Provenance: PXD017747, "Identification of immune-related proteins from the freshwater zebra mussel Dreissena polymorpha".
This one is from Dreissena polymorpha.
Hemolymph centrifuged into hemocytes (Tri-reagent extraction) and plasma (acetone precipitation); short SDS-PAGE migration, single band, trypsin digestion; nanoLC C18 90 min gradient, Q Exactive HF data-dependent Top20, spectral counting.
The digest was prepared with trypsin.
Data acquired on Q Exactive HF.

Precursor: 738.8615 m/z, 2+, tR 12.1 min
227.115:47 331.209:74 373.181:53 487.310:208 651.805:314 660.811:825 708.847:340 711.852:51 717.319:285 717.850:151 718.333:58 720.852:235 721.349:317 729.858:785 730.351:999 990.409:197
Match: SREGATDSADRVGR
Match confidence: 90%
Modified residues: none
Error: +0.5 ppm
Cleavages seen: 5 of 13
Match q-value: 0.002
Protein: Uncharacterized protein (DPMN_145644, A0A9D4J1D9)
Position in protein: 333-346
Taxon: Dreissena polymorpha
Measured neutral mass: 1475.708 Da
Stretches of unproven order: S1-E3, G4-D7, S8-D10, V12-G13
Ion assignments:
730.35 → precursor-NH3 2+
729.86 → precursor-H2O 2+
651.81 → b13 2+
717.32 → b7
487.31 → y4
990.41 → b10
331.21 → y3
373.18 → b3
227.12 → b2-NH3